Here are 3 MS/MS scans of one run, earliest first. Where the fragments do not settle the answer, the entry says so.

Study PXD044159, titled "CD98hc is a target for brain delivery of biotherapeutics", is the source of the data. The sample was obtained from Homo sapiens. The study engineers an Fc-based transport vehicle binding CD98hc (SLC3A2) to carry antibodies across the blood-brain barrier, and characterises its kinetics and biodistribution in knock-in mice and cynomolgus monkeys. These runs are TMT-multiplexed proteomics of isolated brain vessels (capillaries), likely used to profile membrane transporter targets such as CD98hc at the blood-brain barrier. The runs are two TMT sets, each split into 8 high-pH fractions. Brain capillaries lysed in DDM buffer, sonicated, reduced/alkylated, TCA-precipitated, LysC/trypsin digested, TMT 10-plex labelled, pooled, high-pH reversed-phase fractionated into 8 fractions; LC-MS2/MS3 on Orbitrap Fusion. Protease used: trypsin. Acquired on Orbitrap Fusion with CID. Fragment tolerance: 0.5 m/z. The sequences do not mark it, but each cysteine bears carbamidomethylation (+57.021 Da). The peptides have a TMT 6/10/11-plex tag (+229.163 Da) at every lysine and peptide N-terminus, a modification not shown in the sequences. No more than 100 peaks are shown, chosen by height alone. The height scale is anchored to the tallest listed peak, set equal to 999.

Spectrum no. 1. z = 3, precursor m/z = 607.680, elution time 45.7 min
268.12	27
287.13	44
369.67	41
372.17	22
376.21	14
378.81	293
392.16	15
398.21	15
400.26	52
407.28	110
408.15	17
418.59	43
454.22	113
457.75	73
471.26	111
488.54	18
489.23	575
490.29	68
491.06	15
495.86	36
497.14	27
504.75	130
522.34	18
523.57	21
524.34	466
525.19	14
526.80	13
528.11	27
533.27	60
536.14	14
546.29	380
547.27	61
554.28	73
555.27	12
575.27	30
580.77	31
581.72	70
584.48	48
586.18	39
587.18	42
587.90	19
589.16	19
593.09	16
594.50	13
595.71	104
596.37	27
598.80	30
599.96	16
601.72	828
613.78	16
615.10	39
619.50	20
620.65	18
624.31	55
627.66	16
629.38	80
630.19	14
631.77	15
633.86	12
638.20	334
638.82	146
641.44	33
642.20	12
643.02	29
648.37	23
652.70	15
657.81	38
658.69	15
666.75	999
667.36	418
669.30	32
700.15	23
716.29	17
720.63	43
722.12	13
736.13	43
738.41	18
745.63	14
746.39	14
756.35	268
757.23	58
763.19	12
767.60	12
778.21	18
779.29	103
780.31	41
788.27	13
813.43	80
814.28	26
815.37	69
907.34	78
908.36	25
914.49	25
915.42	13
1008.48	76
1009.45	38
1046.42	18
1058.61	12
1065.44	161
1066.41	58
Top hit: GPP(ox)GPQGATGPLGP(ox)K
Probability correct: 0.70
Lower-ranked matches: GP(ox)PGPQGATGPLGP(ox)K 0.15
Localization is not certain.
Identified fragments (first sequence): 287.13 [b1] | 378.81 [y5(2+)] | 407.28 [y6(2+)] | 418.59 [b7(2+)] | 454.22 [b8(2+)] | 457.75 [y7(2+)] | 471.26 [y2-H2O] | 489.23 [y2] | 490.29 [y2+i] | 497.14 [b3] | 504.75 [b9(2+)] | 524.34 [b10-H2O(2+)] | 533.27 [b10(2+)] | 546.29 [y3] | 547.27 [y3+i] | 554.28 [b4] | 555.27 [b4+i] | 581.72 [b11(2+)] | 601.72 [precursor-H2O(3+)] | 629.38 [b12-H2O(2+)] | 638.20 [b12(2+)] | 666.75 [b13(2+)] | 756.35 [y5] | 757.23 [y5+i] | 779.29 [b6] | 780.31 [b6+i] | 813.43 [y6] | 814.28 [y6+i] | 907.34 [b8] | 908.36 [b8+i] | 914.49 [y7] | 915.42 [y7+i] | 1008.48 [b9] | 1009.45 [b9+i] | 1065.44 [b10] | 1066.41 [b10+i]

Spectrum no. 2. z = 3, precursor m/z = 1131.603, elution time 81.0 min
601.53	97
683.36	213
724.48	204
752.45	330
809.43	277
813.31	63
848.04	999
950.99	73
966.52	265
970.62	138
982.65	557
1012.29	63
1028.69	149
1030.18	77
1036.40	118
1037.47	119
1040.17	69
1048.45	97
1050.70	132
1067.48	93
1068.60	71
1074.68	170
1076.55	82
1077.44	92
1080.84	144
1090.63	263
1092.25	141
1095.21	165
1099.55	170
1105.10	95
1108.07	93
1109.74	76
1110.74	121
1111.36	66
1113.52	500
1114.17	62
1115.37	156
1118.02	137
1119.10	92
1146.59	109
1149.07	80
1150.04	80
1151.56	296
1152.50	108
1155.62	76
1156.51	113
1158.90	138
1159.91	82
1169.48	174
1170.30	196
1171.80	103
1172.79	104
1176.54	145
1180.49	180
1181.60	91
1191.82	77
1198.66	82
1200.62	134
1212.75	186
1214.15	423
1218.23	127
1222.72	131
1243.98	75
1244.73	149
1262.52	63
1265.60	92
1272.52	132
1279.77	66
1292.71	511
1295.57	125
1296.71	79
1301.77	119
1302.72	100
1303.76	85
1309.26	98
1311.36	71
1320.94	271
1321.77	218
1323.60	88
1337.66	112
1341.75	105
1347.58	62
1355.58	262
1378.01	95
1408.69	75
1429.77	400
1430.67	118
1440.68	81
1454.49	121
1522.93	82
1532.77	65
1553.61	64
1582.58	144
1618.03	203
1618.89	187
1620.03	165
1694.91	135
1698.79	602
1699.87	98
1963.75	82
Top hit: no peptide assigned

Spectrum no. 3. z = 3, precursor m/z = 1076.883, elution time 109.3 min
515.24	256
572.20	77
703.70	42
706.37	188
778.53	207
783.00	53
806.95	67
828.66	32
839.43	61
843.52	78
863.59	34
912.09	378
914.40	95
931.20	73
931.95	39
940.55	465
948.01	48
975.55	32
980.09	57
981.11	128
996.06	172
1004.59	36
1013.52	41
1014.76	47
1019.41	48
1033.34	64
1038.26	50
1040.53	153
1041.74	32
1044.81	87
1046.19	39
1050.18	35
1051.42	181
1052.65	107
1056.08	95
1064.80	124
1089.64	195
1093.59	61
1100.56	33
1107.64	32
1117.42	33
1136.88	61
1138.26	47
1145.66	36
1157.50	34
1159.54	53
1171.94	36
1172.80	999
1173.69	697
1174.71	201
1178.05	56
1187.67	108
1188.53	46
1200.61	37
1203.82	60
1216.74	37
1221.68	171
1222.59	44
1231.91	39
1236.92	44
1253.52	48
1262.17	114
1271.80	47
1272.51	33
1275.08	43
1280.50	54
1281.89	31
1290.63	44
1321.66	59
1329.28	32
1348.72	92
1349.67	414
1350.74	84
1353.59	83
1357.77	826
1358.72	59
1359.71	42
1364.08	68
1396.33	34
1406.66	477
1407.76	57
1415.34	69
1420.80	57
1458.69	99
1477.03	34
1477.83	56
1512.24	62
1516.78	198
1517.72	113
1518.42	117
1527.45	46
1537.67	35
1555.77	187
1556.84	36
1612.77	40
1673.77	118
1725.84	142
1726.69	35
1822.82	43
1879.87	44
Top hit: GLDGPP(ox)GPDGLQGPP(ox)GPP(ox)GTSSVAHGFLITR
Probability correct: 0.70
Identified fragments: 515.24 [b3] | 572.20 [b4] | 706.37 [y6] | 778.53 [y15(2+)] | 806.95 [y16(2+)] | 839.43 [b7] | 843.52 [y7] | 863.59 [y17(2+)] | 912.09 [y18(2+)] | 914.40 [y8] | 940.55 [y19(2+)] | 1004.59 [y20(2+)] | 1013.52 [y9] | 1051.42 [b9] | 1056.08 [b21-H2O(2+)] | 1064.80 [b21(2+)] | 1089.64 [y22(2+)] | 1100.56 [y10] | 1187.67 [y11] | 1188.53 [y11+i] | 1221.68 [b11] | 1222.59 [b11+i] | 1262.17 [b25(2+)] | 1280.50 [y26(2+)] | 1290.63 [b26(2+)] | 1321.66 [a12] | 1329.28 [y27(2+)] | 1348.72 [y28-H2O(2+)] | 1349.67 [b12] | 1350.74 [b12+i] | 1357.77 [y28(2+)] | 1364.08 [b27(2+)] | 1406.66 [b13] | 1407.76 [b13+i] | 1415.34 [y29(2+)] | 1420.80 [b28(2+)] | 1458.69 [y14] | 1555.77 [y15] | 1556.84 [y15+i] | 1612.77 [y16] | 1673.77 [b16] | 1725.84 [y17] | 1726.69 [y17+i] | 1822.82 [y18] | 1879.87 [y19]